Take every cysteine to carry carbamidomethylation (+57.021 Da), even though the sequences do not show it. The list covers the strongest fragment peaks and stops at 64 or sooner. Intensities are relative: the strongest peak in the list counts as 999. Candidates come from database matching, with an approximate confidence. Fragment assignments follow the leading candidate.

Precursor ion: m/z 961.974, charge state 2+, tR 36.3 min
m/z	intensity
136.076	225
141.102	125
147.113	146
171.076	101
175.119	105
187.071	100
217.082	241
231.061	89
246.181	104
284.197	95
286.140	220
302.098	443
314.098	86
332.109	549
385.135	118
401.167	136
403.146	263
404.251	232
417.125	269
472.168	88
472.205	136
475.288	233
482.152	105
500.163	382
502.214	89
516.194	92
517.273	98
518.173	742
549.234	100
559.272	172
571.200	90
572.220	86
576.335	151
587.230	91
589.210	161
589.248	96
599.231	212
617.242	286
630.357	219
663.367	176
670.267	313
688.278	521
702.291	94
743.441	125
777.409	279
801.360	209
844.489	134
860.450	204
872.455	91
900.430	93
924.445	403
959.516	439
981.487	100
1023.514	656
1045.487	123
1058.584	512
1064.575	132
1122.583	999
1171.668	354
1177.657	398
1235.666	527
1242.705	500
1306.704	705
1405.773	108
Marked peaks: y_1 +K 147.113 | y_2 +V 246.181 | y_4 +GT 404.251 | y_5 +A 475.288 | y_6 +T 576.335 | y_7 +S 663.367 | y_8 +N 777.409 | y_9 +M(ox) 924.445 | y_10 +V 1023.514 | y_11 +V 1122.583 | y_12 +I 1235.666 | y_13 +A 1306.704 | y_14 +V 1405.773 | b_2 +TD 217.082 | b_3 +D 332.109 | b_4 +A 403.146 | b_5 +D 518.173 | b_6 +V 617.242 | b_7 +A 688.278 | b_8 +I 801.360 | b_9 +V 900.430 | y_9-CH4SO 860.450 | y_10-CH4SO 959.516 | y_11-CH4SO 1058.584 | y_12-CH4SO 1171.668 | y_13-CH4SO 1242.705 | b_3-H2O 314.098 | b_4-H2O 385.135 | b_5-H2O 500.163 | b_6-H2O 599.231 | b_7-H2O 670.267 | b_10-H2O 981.487 | a_6 589.248 | int DA 187.071 | int DD 231.061 | int VAI 284.197 | int ADV 286.140 | int DDA 302.098 | int DADV 401.167 | int DDAD 417.125
Proposed peptide: TDDADVAIVVM(ox)NSTAGTVK - 0.99
Molecular formula: C79H135N21O32S
Calculated mass: 1921.9303 Da
Share of listed intensity explained: 79%
Cleavages seen: 16 of 18
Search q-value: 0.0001
Protein: Pyruvate flavodoxin/ferredoxin oxidoreductase domain protein (Cthe_2392, A3DI15)
Taxon: Acetivibrio thermocellus
Neutral mass: 1921.933 Da

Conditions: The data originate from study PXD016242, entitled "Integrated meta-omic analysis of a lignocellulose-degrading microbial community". A cellulose-degrading, methane-producing microbial consortium (SEM1b) enriched from a biogas reactor was grown on spruce cellulose and sampled over its life cycle at eight time points in triplicate flasks. Metaproteomics, with metatranscriptomics and metabolomics, was used to estimate absolute protein and RNA levels and protein-to-RNA ratios per population over time. Conditions of this sample: organism: SEM1b microbial consortium (Ruminiclostridium thermocellum, Coprothermobacter proteolyticus, Methanothermobacter thermautotrophicus and others); material: cells from culture; medium: spruce cellulose medium; time: 23 h. Protease: trypsin. The instrument in this experiment was Q Exactive; ions were fragmented by HCD.